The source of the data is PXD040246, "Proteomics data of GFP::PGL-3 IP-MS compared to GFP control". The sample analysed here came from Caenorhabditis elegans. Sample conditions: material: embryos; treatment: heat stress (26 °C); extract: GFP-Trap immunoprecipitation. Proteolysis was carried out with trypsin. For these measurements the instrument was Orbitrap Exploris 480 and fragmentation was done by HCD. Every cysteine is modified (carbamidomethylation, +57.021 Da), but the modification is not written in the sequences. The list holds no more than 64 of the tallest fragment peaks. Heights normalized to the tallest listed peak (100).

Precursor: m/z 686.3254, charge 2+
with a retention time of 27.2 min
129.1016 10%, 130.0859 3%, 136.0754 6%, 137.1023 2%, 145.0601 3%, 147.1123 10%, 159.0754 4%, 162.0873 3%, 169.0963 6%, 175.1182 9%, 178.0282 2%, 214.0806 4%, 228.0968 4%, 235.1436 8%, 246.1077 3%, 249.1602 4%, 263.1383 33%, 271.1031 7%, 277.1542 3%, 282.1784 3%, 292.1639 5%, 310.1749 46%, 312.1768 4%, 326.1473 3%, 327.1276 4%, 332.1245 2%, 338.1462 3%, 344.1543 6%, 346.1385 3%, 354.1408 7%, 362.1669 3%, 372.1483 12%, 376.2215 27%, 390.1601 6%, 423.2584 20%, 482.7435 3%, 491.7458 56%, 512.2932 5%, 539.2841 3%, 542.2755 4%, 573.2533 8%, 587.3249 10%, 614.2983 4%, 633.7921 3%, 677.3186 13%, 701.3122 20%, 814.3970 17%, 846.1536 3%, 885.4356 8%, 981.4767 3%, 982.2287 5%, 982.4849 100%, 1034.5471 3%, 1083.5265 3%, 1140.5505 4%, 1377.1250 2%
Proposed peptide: GSSGTPAIQCTHR, 99%
Mods: only the fixed ones | Molecular formula: C54H90N20O20S | Precursor mass error: +0.1 ppm | Bond coverage: 10 of 12 | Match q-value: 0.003
Annotation:
b2: 145.0601
GT internal: 159.0754
PA internal: 169.0963
y1: 175.1182
b3-H2O: 214.0806
SGT-H2O internal: 228.0968
SGT internal: 246.1077
b4-H2O: 271.1031
PAI internal: 282.1784
y2: 312.1768
a5: 362.1669
b5-H2O: 372.1483
b5: 390.1601
y8-H2O 2+: 482.7435
y8 2+: 491.7458
y4: 573.2533
y11 2+: 614.2983
parent-H2O 2+: 677.3186
y5: 701.3122
y6: 814.3970
y7: 885.4356
y8: 982.4849
y9: 1083.5265
y10: 1140.5505